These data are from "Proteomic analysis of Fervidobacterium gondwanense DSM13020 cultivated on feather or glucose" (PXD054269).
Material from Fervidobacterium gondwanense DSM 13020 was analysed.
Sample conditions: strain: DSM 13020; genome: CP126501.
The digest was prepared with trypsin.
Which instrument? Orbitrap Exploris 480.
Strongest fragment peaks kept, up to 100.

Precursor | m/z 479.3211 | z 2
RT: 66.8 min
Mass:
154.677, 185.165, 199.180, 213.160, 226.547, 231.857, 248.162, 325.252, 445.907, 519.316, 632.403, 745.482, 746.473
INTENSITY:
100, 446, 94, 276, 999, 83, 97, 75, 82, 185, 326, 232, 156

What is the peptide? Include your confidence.
VLILGLTTK (99%)

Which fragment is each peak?
248.162 is y2, 519.316 is y5, 632.403 is y6, 745.482 is y7, 213.160 is b2, 185.165 is a2

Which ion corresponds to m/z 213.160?
m/z 213.160 is due to b2, that is, the first 2 residues (VL), charge 1+.

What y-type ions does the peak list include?
y2, y5, y6 and y7.

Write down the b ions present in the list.
b2.

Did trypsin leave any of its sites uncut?
None present.